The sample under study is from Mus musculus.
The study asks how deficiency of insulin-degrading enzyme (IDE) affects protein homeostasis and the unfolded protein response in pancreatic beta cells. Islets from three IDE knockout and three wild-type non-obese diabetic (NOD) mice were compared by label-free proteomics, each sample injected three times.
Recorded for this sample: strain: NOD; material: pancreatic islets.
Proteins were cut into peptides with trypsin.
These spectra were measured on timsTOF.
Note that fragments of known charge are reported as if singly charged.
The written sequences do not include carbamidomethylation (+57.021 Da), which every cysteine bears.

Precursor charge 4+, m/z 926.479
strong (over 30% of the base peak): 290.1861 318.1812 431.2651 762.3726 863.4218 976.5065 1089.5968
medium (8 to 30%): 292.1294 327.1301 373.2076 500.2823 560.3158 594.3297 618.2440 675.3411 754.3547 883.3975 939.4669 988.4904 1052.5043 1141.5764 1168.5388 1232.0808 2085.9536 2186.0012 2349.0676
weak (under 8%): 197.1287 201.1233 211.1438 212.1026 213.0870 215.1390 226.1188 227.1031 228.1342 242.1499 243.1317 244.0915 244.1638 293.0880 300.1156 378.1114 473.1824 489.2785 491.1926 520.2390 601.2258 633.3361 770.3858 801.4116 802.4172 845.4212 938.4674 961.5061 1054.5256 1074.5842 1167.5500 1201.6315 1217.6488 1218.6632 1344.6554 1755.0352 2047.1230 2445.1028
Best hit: LNKPFLFDTKPLIVQYEVNFQN[Deamidated]GIECGGAYVK (25%) or LNKPFLFDTKPLIVQYEVN[Deamidated]FQNGIECGGAYVK (10%) or LNKPFLFDTKPLIVQYEVNFQ[Deamidated]NGIECGGAYVK (10%) or LNKPFLFDTKPLIVQYEVNFQNGIECGGAYVK as its M+1 isotope (10%)
Annotated peaks (first sequence):
y6: 594.3297
y7: 754.3547
y8: 883.3975
y11: 1168.5388
b2: 228.1342
b15: 1755.0352
b17: 2047.1230